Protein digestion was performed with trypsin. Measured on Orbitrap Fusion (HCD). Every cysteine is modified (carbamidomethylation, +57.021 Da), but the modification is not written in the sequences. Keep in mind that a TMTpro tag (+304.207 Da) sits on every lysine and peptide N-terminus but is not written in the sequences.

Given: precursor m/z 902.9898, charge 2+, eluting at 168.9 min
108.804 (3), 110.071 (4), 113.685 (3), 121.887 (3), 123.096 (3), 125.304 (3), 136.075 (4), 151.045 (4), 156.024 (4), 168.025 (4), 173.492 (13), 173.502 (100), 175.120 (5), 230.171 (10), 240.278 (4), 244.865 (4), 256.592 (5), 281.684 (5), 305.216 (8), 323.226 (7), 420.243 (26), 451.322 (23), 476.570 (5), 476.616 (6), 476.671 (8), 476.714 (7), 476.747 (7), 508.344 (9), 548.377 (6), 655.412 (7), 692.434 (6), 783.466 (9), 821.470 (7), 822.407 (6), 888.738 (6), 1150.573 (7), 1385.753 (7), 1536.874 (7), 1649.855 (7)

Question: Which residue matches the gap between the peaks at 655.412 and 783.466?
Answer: The two peaks differ by 128.054; this matches glutamine (Q), residue mass 128.059.

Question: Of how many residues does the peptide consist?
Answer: 11 residues in total.

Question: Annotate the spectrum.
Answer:
- 451.322: y1+
- 508.344: y2+
- 655.412: y3+
- 783.466: y4+
- 1385.753: y10+
- 420.243: b1+
- 822.407: b5+
- 1150.573: b8+
- 305.216: whole tag

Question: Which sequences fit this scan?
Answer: N[Deamidated]GVMDTVQFGK
Confidence: high

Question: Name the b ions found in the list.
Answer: b1, b5 and b8.

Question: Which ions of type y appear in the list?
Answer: y1, y2, y3, y4 and y10.

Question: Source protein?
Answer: MICOS complex subunit Mic27 (Apool, Q78IK4), residues 88 to 98.

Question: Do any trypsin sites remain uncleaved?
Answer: None.